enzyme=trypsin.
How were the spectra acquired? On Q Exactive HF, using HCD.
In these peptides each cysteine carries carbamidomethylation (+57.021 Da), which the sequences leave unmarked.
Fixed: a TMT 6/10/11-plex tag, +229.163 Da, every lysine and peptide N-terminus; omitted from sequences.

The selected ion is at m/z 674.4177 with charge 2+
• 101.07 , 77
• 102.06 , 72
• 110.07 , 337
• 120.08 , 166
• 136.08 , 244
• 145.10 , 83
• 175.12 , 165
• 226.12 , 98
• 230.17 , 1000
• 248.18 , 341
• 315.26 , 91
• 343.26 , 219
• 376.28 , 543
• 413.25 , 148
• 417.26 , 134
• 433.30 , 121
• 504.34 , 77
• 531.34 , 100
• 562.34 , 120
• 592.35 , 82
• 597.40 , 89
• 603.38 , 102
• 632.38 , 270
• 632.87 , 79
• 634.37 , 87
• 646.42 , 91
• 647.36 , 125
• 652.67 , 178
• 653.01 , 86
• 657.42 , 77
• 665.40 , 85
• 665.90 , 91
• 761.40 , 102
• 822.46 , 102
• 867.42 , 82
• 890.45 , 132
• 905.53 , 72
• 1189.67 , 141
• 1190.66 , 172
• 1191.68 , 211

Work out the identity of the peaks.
{"376.28": "y1 +K", "592.35": "y3 +SE", "343.26": "b1 +L", "657.42": "b4 +NSL", "315.26": "a1", "665.40": "prec-H2O^2", "665.90": "prec-NH3^2", "102.06": "imm. E", "230.17": "cleaved tag"}

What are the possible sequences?
LNSLVSEK
Est. probability: 98%

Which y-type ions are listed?
y1 and y3.